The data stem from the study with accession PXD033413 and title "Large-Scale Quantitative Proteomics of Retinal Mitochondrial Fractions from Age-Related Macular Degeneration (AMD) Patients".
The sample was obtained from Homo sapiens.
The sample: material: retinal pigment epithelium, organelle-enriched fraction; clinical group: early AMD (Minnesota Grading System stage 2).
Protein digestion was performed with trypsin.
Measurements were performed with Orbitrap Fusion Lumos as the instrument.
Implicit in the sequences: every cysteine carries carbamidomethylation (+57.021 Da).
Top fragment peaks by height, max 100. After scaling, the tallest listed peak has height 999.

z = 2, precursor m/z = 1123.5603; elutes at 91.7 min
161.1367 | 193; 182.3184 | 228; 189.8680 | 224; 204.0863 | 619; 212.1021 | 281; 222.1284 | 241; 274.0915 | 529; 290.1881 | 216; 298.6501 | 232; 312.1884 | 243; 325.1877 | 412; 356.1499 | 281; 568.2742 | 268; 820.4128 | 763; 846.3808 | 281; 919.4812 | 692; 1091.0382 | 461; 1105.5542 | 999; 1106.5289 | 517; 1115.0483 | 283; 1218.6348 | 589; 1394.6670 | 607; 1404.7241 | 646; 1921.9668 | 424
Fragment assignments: 212.1021 (b2), 325.1877 (b3), 820.4128 (y7), 919.4812 (y8), 1105.5542 (y9), 1115.0483 (prec-NH3++), 1218.6348 (y10), 1404.7241 (y11), 1921.9668 (y16)
Top candidate: NPLSTSNQWLWVSDDTVRK
P(correct): 90%
Modified residues: none
Monoisotopic mass: 2245.1127 Da
Cleavages seen: 7 of 18
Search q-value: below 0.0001
From protein: Ubiquitin carboxyl-terminal hydrolase 30 (USP30, Q70CQ3)
Neutral mass: 2245.106 Da